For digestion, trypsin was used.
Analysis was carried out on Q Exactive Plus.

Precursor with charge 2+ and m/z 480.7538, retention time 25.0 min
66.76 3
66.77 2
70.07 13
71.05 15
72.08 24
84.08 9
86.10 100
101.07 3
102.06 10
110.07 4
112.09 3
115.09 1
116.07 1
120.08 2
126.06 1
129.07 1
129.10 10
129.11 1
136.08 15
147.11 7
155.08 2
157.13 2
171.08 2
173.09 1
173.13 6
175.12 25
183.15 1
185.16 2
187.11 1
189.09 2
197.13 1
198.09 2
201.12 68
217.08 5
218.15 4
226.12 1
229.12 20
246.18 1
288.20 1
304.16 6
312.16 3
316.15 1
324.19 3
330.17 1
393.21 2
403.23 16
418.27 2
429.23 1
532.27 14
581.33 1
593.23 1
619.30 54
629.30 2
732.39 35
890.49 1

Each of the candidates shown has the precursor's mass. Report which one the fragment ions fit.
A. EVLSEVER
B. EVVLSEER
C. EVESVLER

Option A.

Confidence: 0.99
Fragment assignments: 72.08 imm. V, 86.10 imm. L/I, 102.06 a1, 112.09 imm. R-NH3, 129.11 imm. R, 175.12 y1, 189.09 internal SE-CO, 201.12 a2, 217.08 internal SE, 229.12 b2, 304.16 y2, 312.16 internal LSE-H2O, 316.15 internal SEV, 324.19 b3-H2O, 330.17 internal LSE, 403.23 y3, 429.23 b4, 532.27 y4, 619.30 y5, 732.39 y6